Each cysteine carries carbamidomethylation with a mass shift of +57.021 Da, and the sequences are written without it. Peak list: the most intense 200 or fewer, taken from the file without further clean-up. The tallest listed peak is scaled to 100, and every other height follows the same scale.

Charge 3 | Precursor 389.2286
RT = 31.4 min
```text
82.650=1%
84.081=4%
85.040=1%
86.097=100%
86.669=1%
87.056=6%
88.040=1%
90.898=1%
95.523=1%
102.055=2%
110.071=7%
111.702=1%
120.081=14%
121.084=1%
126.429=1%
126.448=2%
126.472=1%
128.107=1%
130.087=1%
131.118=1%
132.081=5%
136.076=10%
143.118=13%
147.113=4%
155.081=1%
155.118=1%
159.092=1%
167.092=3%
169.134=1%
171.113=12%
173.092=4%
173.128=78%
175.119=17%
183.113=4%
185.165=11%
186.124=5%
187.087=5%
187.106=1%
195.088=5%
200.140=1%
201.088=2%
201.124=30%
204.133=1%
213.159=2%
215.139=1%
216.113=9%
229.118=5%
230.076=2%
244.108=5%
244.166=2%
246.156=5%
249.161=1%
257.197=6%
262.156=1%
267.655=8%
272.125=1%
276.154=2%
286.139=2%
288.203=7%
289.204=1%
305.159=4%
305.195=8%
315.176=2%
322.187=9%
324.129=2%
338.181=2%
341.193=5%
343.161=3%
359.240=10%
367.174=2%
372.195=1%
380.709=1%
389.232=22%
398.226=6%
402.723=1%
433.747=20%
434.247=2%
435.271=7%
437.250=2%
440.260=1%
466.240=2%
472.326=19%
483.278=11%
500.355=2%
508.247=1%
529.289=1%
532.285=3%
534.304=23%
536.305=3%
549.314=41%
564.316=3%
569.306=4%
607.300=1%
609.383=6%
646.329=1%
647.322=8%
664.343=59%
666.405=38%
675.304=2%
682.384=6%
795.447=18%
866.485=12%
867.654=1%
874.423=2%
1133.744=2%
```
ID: SLVAEGHLLAR, probability 0.99
Elemental formula: C51H88N16O15
Mass error: +2.1 ppm
Share of listed intensity explained: 56%
Cleavages seen: 9 of 10
Source protein: D-lactate dehydrogenase (SMACR_01464, A0A8S8ZUD3)
Residues: 343-353
Organism: Sordaria macrospora
Precursor neutral mass: 1164.664 Da
Residues whose order the peaks leave open: S1-L2
Assignments: imm(L/I) = 86.097, imm(E) = 102.055, imm(H) = 110.071, int VA-CO = 143.118, int GH-CO = 167.092, int VA = 171.113, int AE-CO = 173.092, a2 = 173.128, y1 = 175.119, b2-H2O = 183.113, int LV-CO = 185.165, int GH = 195.088, int AE = 201.088, b2 = 201.124, int LV = 213.159, y2 = 246.156, y5^2 = 305.195, int EGH = 324.129, y3 = 359.240, y7^2 = 398.226, y8^2 = 433.747, y8^2+i = 434.247, int HLLA = 435.271, y4 = 472.326, y9^2 = 483.278, y5 = 609.383, y6 = 666.405, y7 = 795.447, y8 = 866.485

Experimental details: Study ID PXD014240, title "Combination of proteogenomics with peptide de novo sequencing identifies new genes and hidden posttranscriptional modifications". The biological source of the sample is Sordaria macrospora. Sample details: strain: R19027 (wild type); genotype: wild type; genome: PRJNA391581; material: mycelium; time: 7 days; medium: BMM liquid medium; method: trypsin digestion, pH 8. Cleavage enzyme: trypsin.